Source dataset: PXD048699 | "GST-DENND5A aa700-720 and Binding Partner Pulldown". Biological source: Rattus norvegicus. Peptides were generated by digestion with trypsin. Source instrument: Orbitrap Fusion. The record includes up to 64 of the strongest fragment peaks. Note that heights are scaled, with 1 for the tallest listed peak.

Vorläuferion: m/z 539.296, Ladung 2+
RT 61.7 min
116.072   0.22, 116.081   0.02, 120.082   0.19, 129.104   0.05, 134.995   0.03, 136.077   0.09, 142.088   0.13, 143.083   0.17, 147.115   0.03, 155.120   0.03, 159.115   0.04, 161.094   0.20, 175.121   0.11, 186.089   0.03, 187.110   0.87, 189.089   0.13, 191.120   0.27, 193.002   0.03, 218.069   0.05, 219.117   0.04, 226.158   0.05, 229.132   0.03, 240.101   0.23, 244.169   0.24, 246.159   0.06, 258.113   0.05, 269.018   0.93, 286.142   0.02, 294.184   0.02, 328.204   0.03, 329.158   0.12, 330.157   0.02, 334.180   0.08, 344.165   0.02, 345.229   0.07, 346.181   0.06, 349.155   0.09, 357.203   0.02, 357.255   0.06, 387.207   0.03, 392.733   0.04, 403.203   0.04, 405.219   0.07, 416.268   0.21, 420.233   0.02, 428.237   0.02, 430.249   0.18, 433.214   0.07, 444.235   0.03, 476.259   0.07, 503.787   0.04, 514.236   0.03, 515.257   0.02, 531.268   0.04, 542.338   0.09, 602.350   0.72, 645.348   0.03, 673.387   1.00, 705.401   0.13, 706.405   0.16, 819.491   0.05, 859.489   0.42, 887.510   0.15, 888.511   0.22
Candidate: AFK[+58.0055]AWAVAR
ID confidence: more likely than not
Assignments: [(120.08, "imm(F)"), (175.12, "y1+"), (191.12, "a2+"), (219.12, "b2+"), (229.13, "y2-NH3+"), (246.16, "y2+"), (328.20, "y3-NH3+"), (334.18, "FK[+58.0055] internal"), (345.23, "y3+"), (387.21, "b3-H2O+"), (405.22, "b3+"), (416.27, "y4+"), (428.24, "AWAV internal"), (430.25, "y7++"), (476.26, "b4+"), (503.79, "y8++"), (602.35, "y5+"), (673.39, "y6+"), (859.49, "y7+")]